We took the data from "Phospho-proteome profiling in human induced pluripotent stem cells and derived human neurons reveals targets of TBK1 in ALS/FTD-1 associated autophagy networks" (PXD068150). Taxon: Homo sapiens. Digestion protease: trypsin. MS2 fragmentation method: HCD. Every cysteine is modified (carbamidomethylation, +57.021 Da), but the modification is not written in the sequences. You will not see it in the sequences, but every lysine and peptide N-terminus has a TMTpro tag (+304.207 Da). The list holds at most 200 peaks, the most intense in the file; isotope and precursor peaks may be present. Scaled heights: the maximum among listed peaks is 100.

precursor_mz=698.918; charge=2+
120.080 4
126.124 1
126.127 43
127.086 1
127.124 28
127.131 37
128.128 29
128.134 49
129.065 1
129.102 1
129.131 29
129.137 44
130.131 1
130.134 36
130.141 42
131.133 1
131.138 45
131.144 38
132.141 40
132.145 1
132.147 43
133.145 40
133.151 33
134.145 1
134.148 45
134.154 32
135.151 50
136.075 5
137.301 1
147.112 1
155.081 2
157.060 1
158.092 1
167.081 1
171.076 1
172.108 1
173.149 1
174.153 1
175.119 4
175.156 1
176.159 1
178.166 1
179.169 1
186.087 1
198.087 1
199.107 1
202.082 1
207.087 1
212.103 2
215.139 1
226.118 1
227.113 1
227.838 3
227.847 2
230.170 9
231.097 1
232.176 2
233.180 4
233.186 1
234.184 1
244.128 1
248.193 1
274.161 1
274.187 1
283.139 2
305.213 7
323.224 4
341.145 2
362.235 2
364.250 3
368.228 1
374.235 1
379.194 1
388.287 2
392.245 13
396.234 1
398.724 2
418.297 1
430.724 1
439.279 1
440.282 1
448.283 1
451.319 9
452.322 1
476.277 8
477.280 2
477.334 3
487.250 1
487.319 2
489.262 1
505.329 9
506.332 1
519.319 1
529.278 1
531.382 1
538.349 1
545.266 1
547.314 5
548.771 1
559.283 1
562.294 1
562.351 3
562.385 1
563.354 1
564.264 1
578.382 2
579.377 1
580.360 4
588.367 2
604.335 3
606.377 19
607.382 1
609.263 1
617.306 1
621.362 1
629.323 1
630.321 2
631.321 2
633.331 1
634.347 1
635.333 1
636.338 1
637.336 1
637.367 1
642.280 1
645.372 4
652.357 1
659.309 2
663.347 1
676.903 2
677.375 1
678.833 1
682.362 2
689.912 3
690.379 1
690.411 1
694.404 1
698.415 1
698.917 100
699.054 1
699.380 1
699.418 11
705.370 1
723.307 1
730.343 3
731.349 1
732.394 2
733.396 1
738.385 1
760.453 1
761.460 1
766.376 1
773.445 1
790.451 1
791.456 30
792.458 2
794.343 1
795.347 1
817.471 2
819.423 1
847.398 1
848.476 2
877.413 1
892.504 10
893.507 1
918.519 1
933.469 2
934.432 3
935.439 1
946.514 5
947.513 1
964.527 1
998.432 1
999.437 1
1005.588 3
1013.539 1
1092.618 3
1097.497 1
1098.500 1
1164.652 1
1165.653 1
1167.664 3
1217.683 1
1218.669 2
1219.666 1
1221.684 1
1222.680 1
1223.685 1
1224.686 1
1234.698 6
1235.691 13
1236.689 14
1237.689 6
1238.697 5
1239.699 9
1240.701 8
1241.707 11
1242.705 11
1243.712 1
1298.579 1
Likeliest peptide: SITPNEK
ID confidence: 99%
Other candidates: none in contention
Monoisotopic mass: 1395.8219 Da; Bond coverage: 6 of 6; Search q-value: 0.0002; Taxon: Homo sapiens; Measured neutral mass: 1395.821 Da
Peak assignments:
y(1): 451.319
y(2): 580.360
y(3): 694.404
y(4): 791.456
y(4) 2+: 396.234
y(5): 892.504
y(6): 1005.588
b(1): 392.245
b(2): 505.329
b(3): 606.377
b(5): 817.471
b(6): 946.514
y(2)-H2O: 562.351
y(3)-NH3: 677.375
y(4)-H2O: 773.445
b(2)-H2O: 487.319
b(3)-H2O: 588.367
a(1): 364.250
a(2): 477.334
a(3): 578.382
a(6): 918.519
parent-H2O 2+: 689.912
parent 2+: 698.917
internal PNE: 341.145
intact tag: 305.213
tag reporter: 126.124
tag reporter: 126.127
tag reporter: 127.124
tag reporter: 127.131
tag reporter: 128.128
tag reporter: 128.134
tag reporter: 129.131
tag reporter: 129.137
tag reporter: 130.131
tag reporter: 130.134
tag reporter: 130.141
tag reporter: 131.133
tag reporter: 131.138
tag reporter: 131.144
tag reporter: 132.141
tag reporter: 132.145
tag reporter: 132.147
tag reporter: 133.145
tag reporter: 133.151
tag reporter: 134.145
tag reporter: 134.148
tag reporter: 134.154
tag reporter: 135.151
y(1) M+1: 452.322
b(2) M+1: 506.332
y(2)-H2O M+1: 563.354
b(3) M+1: 607.382
parent-H2O 2+ M+1: 690.411
parent 2+ M+1: 699.418
y(4) M+1: 792.458
y(5) M+1: 893.507
b(6) M+1: 947.513